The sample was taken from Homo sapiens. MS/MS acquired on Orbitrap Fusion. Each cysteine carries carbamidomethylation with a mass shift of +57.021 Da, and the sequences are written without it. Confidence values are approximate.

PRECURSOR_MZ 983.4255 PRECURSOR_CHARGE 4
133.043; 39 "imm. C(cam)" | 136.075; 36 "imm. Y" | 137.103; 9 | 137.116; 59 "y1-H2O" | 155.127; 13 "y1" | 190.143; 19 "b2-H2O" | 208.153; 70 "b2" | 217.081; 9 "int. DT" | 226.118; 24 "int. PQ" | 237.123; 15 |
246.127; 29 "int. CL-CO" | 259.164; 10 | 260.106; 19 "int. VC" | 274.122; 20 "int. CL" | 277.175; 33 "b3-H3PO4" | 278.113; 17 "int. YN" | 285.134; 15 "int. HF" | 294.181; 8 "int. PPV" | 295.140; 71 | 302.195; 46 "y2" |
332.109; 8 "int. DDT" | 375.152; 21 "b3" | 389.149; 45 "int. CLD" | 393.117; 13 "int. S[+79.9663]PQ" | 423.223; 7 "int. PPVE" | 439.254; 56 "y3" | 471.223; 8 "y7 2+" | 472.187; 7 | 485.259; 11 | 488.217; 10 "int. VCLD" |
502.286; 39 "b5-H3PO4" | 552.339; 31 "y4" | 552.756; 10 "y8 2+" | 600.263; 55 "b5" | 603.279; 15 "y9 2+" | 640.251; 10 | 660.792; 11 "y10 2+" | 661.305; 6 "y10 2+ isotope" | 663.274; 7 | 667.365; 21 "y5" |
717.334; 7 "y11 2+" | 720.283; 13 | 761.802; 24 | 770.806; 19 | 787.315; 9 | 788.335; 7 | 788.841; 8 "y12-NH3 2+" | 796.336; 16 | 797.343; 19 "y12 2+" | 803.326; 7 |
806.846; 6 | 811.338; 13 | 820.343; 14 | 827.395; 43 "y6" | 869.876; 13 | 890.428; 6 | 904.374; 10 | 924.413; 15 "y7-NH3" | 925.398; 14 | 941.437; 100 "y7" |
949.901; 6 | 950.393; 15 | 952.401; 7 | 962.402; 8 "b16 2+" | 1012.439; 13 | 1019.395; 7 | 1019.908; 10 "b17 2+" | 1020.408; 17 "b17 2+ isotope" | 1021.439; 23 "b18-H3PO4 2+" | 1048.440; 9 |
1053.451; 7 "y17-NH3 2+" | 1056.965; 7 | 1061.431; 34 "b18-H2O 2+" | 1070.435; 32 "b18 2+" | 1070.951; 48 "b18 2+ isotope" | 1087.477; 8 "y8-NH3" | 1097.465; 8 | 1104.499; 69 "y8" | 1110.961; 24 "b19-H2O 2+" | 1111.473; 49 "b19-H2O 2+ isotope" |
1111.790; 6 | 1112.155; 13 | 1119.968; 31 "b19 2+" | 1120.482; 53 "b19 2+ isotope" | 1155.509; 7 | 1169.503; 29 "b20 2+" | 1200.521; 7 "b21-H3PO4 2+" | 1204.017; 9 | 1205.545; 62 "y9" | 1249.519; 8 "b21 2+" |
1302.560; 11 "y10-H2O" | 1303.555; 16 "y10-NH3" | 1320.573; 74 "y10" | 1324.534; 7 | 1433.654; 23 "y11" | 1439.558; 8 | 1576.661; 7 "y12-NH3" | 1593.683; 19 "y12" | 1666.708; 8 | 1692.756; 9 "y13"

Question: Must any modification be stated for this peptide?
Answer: Yes. To be listed: a heavy SILAC label on K2, phosphorylation on S3 and a heavy SILAC label on K32.

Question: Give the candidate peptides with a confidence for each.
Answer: AK[+8.0142]S[+79.9663]PQPPVEEEDEHFDDTVVCLDTYNCDLHFK[+8.0142] [confident, 99%]

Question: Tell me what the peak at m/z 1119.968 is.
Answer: At m/z 1119.968 the ion is b19 2+, which denotes the first 19 residues (AKSPQPPVEEEDEHFDDTV), charge 2+.

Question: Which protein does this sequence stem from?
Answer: Heterogeneous nuclear ribonucleoprotein U (HNRNPU, Q00839), residues 269 to 300.